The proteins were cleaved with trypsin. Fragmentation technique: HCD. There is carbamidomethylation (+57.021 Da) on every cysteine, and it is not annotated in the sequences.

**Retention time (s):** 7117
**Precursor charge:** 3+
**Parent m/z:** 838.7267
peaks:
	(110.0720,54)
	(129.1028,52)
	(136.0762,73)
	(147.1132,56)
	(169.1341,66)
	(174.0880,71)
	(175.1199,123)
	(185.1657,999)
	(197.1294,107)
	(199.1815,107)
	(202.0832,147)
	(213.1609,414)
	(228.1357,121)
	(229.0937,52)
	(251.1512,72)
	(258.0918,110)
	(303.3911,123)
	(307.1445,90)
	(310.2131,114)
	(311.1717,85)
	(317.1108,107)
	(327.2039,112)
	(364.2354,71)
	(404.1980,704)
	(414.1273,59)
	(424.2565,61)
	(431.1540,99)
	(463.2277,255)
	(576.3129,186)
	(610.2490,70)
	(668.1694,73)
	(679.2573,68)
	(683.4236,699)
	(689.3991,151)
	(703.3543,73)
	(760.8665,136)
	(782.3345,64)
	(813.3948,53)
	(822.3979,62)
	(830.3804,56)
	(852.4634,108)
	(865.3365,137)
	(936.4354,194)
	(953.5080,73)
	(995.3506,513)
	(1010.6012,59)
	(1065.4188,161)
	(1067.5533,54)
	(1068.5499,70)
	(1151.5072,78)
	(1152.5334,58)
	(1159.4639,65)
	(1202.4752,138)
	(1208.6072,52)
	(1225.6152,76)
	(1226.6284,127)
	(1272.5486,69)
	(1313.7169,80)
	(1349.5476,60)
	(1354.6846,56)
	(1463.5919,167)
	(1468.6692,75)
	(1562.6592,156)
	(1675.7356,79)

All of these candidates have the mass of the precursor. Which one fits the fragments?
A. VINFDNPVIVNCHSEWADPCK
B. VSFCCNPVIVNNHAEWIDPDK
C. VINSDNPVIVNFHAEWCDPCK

Answer: C

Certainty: confident, 99%
Peaks accounted for:
147.11 → y1
307.14 → y2
404.20 → y3
679.26 → y5
865.34 → y6
1065.42 → y8
1202.48 → y9
1349.55 → y10
1463.59 → y11
1562.66 → y12
1675.74 → y13
936.44 → y15²⁺
1151.51 → y19²⁺
213.16 → b2
327.20 → b3
129.10 → y1-H2O
822.40 → b8-NH3
185.17 → a2
169.13 → internal PV-CO
174.09 → internal NS-CO
197.13 → internal PV
202.08 → internal NS
228.14 → internal IN
258.09 → internal PC
310.21 → internal PVI
311.17 → internal NPV
317.11 → internal NSD
424.26 → internal NPVI
431.15 → internal NSDN
110.07 → imm(H)